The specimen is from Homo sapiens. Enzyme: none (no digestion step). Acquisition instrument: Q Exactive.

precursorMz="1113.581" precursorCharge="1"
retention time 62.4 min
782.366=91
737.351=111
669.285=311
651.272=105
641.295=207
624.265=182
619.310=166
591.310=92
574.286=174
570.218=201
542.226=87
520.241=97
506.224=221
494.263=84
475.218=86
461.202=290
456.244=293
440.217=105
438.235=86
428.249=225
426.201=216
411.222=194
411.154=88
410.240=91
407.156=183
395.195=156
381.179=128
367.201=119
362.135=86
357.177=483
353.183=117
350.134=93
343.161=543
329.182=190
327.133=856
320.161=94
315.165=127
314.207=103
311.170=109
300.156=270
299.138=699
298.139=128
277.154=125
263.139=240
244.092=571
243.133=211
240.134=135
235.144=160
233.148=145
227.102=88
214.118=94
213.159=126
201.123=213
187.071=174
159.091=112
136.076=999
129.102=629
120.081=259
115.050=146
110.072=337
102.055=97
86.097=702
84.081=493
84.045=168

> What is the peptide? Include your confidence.
YYVGGEIVTI
Probability: 0.99
Other candidates: none in contention

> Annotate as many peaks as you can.
233.148: y2+, 327.133: b2+, 426.201: b3+, 669.285: b6+, 782.366: b7+, 314.207: y3-H2O+, 651.272: b6-H2O+, 299.138: a2+, 214.118: internal VGG, 244.092: internal GGE, 300.156: internal GEI, 320.161: internal YVG, 343.161: internal VGGE, 357.177: internal GGEI, 84.045: Imm-E-H2O, 86.097: Imm-L/I, 102.055: Imm-E, 136.076: Imm-Y

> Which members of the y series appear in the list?
y2.

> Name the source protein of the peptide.
Coatomer subunit beta' (COPB2, P35606), residues 545 to 554.

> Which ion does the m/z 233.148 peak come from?
m/z 233.148: y2+, the last 2 residues (TI), charge 1+.

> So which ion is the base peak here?
Ion: Imm-Y. m/z: 136.076. Corresponds to the immonium ion of tyrosine.